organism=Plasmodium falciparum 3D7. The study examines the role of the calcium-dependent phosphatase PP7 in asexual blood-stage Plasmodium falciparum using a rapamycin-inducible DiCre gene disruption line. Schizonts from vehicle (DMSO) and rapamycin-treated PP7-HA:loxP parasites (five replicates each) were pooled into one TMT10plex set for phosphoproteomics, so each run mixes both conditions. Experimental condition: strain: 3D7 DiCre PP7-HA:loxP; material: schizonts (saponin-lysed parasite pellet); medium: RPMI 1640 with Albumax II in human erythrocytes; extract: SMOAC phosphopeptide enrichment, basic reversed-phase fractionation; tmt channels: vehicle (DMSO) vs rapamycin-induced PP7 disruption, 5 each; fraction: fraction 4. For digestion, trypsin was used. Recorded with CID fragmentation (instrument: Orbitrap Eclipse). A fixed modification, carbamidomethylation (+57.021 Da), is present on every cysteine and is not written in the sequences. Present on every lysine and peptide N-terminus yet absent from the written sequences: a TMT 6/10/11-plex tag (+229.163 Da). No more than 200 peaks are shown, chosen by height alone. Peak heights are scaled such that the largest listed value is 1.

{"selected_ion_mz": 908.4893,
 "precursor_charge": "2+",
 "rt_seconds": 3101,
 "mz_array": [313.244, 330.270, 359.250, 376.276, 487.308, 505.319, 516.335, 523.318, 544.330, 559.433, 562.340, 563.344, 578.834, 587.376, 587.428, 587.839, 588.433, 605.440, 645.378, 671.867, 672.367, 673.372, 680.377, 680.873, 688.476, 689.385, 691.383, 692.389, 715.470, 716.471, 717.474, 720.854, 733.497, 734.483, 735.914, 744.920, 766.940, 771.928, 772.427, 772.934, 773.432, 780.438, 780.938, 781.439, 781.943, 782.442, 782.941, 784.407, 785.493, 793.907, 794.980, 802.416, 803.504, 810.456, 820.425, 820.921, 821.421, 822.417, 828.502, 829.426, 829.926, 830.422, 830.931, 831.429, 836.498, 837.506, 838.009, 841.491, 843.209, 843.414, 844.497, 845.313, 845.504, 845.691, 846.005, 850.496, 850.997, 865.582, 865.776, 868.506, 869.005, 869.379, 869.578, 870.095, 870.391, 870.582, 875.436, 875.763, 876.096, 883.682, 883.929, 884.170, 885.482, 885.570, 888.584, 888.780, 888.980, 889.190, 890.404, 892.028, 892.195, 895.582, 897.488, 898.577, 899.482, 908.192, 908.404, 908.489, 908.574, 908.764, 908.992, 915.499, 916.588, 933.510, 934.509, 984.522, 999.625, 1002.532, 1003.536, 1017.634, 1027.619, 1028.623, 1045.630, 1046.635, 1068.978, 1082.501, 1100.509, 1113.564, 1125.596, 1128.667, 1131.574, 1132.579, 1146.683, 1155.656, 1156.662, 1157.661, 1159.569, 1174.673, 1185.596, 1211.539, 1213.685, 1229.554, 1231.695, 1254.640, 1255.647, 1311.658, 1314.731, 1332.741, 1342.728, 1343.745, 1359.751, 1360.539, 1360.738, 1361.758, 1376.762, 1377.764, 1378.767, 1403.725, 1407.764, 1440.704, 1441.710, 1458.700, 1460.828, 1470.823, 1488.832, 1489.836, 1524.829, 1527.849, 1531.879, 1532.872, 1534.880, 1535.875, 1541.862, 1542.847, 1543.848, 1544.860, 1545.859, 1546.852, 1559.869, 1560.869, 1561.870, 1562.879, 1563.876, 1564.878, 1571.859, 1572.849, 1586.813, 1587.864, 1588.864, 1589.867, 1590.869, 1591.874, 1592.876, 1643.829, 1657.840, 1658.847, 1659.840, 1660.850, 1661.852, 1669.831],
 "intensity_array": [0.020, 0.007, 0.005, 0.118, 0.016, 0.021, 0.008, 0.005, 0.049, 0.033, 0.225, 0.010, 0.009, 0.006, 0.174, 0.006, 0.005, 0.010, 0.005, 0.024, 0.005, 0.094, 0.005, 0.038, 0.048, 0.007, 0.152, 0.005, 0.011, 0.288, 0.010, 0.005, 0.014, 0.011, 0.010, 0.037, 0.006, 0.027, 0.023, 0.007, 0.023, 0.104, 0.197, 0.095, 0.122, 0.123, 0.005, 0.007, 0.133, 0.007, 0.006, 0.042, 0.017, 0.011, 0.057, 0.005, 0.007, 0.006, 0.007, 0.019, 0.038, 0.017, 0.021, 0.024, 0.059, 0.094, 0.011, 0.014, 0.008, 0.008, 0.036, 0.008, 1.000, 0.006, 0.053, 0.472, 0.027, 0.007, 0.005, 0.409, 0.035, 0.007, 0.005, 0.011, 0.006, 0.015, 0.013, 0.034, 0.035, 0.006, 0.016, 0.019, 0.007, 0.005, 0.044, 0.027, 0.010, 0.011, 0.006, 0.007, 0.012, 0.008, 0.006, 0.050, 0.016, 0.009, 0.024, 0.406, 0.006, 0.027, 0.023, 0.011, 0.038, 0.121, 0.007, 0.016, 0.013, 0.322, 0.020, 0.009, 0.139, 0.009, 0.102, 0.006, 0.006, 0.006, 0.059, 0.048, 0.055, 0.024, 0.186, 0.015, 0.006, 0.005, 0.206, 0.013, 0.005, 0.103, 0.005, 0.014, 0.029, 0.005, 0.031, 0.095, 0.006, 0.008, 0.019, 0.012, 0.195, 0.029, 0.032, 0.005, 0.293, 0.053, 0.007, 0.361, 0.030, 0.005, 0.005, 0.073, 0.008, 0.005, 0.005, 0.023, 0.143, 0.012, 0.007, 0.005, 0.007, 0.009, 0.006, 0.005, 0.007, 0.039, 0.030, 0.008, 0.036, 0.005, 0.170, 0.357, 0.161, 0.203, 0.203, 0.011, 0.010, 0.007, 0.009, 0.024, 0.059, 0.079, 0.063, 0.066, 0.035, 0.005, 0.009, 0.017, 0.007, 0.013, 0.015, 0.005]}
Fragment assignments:
376.276 y1
505.319 y2
562.340 y3
691.383 y4
820.425 y5
933.510 y6
1100.509 y7
1229.554 y8
587.428 b1
716.471 b2
1125.596 b5
1254.640 b6
1311.658 b7
1440.704 b8
720.854 b8^2
359.250 y1-17
487.308 y2-18
544.330 y3-18
673.372 y4-18
802.416 y5-18
915.499 y6-18
1002.532 y7-98
1082.501 y7-18
1131.574 y8-98
1211.539 y8-18
785.493 b3-98
898.577 b4-98
1027.619 b5-98
1156.662 b6-98
578.834 b6-98^2
1213.685 b7-98
1342.728 b8-98
671.867 b8-98^2
559.433 a1
688.476 a2
899.482 parent-18^2
908.489 parent^2
563.344 y3 13C
588.433 b1 13C
672.367 b8-98^2 13C
692.389 y4 13C
717.474 b2 13C
908.992 parent^2 13C
934.509 y6 13C
1003.536 y7-98 13C
1028.623 b5-98 13C
1132.579 y8-98 13C
1157.661 b6-98 13C
1255.647 b6 13C
1441.710 b8 13C
ID: KES[Phospho]LEEGEK
Probability: 0.99
Next best: nothing close
Mass error: +0.3 ppm
Cleavages seen: 8 of 8
Protein's organism: Plasmodium falciparum